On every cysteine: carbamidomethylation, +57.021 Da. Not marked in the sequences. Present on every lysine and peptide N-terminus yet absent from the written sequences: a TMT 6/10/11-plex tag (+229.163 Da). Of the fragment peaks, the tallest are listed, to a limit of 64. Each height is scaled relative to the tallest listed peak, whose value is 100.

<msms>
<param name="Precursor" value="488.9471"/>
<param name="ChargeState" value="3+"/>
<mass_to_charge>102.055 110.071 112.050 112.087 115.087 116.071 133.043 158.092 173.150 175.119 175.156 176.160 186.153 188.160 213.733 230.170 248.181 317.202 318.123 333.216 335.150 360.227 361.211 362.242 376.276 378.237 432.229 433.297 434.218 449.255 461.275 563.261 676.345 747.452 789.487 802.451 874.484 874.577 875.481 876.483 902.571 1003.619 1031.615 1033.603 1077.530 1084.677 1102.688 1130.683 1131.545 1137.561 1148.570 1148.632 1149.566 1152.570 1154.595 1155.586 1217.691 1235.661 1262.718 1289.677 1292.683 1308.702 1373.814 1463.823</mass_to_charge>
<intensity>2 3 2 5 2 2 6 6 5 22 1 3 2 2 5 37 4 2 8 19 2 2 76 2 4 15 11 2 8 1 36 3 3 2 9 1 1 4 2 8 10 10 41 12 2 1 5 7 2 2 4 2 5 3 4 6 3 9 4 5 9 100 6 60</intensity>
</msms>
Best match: SDKLEVCR
Confidence in the match: almost certain
Chemical formula: C56[13C]8H111N15[15N]2O19S | Theoretical neutral mass: 1463.8172 Da | Mass error: +1.6 ppm | Cleavages seen: 7 of 7 | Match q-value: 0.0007 | Taxon: Homo sapiens | Order not fixed by the main ion series: none
What each peak is: [(102.055, "E immonium"), (112.087, "R-17 immonium"), (133.043, "C(cam) immonium"), (158.092, "y1-17"), (175.119, "y1"), (230.170, "cleaved tag"), (317.202, "b1"), (318.123, "y2-17"), (335.150, "y2"), (432.229, "b2"), (434.218, "y3"), (563.261, "y4"), (676.345, "y5"), (789.487, "b3"), (874.577, "a4"), (902.571, "b4"), (1003.619, "a5"), (1031.615, "b5"), (1033.603, "y6"), (1102.688, "a6"), (1130.683, "b6"), (1148.632, "y7")]

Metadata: This sample is of Homo sapiens origin. Recorded for this sample: material: esophageal biopsy; multiplexed: Barrett's esophagus, paired adjacent normal and non-Barrett's control biopsies. Cleaved with trypsin. Instrument: Q Exactive HF-X. Multiply charged fragments may be listed at their singly charged m/z, since the data were charge-deconvoluted.